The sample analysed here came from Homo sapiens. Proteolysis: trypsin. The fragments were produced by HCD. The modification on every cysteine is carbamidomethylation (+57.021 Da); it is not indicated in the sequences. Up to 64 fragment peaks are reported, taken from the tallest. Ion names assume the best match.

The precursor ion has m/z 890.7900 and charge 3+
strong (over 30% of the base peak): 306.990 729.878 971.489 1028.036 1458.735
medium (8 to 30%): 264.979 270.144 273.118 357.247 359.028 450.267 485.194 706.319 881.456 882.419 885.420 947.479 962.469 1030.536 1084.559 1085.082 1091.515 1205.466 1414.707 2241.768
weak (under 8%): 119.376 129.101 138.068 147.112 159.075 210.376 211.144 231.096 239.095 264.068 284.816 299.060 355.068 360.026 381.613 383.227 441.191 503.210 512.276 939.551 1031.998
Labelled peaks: {"129.101": "y1-H2O", "147.112": "y1", "159.075": "b2", "357.247": "y3", "485.194": "b5-H2O", "503.210": "b5", "962.469": "y18-H2O^2+", "971.489": "y18^2+", "1028.036": "y19^2+", "1030.536": "y10", "1084.559": "y20^2+", "1091.515": "b21-NH3^2+"}
Assignment: SAENTILPEEETVVQNTSAGKDPLK
Confidence: 0.90
Mods: none | Chemical formula: C113H188N30O44 | Calculated monoisotopic mass: 2669.3396 Da | Intensity explained: 33% | Bond coverage: 7 of 24 | Protein: Kinesin-like protein KIF14 (KIF14, Q15058) | Position in protein: 329-353 | Taxon: Homo sapiens | Precursor neutral mass: 2669.348 Da